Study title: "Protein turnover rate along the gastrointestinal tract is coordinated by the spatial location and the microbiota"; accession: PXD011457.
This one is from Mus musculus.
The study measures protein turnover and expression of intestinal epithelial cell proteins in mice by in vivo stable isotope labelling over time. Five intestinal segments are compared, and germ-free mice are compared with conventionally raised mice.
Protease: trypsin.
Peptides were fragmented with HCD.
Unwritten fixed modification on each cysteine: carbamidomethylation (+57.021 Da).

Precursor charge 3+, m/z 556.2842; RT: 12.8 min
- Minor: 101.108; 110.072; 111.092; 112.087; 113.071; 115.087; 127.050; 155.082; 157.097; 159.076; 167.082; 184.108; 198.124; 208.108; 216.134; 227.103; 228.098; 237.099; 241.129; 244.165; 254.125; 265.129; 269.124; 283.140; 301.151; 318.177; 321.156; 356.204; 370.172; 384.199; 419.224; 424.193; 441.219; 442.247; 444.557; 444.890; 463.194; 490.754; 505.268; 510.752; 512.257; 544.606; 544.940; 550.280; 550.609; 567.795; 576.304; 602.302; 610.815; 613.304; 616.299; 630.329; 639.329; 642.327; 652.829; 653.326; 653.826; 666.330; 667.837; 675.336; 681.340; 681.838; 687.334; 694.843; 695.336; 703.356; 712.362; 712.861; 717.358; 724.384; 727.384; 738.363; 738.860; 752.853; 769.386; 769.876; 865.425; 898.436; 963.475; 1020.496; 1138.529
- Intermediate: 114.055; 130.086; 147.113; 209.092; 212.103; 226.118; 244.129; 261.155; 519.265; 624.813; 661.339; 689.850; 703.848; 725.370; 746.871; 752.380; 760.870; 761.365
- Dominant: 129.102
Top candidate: [Acetyl]-ANRGATRPNGPNTGNK
Estimated confidence: 99%
PTMs: acetylation on the N-terminus | Molecular formula: C66H111N27O24 | Monoisotopic mass: 1665.8295 Da | Precursor mass error: +0.7 ppm | Matched intensity: 53% | Bonds covered: 14 of 15 | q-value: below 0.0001 | Precursor neutral mass: 1665.831 Da | Order taken from the database: P8-N9
Peak labels:
ion	m/z
imm(K)	101.108
imm(R-NH3)	112.087
b1	114.055
y1-H2O	129.102
y1-NH3	130.086
y1	147.113
b2	228.098
y2-NH3	244.129
y2	261.155
internal PNG	269.124
y3-NH3	301.151
y3	318.177
a3	356.204
internal GPNT	370.172
b3	384.199
y4	419.224
b4-NH3	424.193
b4	441.219
b9++	490.754
b10-NH3++	510.752
b5	512.257
b10++	519.265
prec-H2O+++	550.280
prec-NH3+++	550.609
b11++	567.795
b6	613.304
b12-NH3++	616.299
b12++	624.813
y13++	642.327
b13-H2O++	666.330
b13++	675.336
b14-H2O++	694.843
b14-NH3++	695.336
b14++	703.848
b7-NH3	752.380
b15++	760.870
y9	898.436
b9-NH3	963.475
b10-NH3	1020.496